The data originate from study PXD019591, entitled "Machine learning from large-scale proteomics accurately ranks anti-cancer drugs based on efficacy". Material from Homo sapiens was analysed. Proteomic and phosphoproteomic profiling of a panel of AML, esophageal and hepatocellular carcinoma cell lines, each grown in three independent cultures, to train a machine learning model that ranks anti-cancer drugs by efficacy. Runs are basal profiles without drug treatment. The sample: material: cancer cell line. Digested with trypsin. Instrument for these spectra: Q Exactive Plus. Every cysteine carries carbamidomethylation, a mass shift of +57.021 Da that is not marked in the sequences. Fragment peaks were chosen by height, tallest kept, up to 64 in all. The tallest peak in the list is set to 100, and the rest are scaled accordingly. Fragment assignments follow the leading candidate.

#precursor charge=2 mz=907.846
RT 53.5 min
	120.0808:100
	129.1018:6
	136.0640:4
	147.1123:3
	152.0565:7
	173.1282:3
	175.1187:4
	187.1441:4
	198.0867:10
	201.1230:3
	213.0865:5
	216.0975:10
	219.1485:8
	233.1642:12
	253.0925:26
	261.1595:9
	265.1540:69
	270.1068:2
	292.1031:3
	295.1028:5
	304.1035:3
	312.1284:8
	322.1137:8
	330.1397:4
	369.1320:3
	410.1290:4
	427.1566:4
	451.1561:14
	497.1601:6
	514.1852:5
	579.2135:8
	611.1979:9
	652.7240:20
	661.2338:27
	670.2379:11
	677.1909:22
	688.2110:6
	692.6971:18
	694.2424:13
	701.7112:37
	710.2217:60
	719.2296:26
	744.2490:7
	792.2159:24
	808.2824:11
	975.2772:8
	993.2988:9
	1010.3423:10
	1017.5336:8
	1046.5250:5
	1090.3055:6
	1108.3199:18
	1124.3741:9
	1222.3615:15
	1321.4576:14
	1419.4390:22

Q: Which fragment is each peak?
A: 120.0808 is Imm-F, 265.1540 is y2, 710.2217 is b12-H2O++, 253.0925 is b2, 719.2296 is b12++, 792.2159 is b6, 677.1909 is b5, 1419.4390 is b12-H2O, 1108.3199 is b9, 1222.3615 is b10, 451.1561 is b4-H3PO4, 694.2424 is b6-H3PO4, 233.1642 is internal-IF-CO, 808.2824 is b7-H3PO4, 670.2379 is b12-H3PO4++, 1010.3423 is b9-H3PO4, 216.0975 is internal-NT, 198.0867 is internal-NT-H2O, 993.2988 is b8, 261.1595 is internal-IF, 975.2772 is b8-H2O, 312.1284 is internal-NNT-H2O, 322.1137 is b3-H3PO4, 579.2135 is b5-H3PO4, 1090.3055 is b9-H2O, 330.1397 is internal-NNT

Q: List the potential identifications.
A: HDS[+79.9663]EQDNSDNNTIFV
P(correct): 99%
Other candidates: nothing close

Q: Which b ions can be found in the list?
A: b2, b5, b6, b8, b9, b10 and b12.

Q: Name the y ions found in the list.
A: y2.

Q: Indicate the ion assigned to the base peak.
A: Peak m/z 120.0808 -> Imm-F: the immonium ion of phenylalanine.

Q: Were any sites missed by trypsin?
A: No missed sites.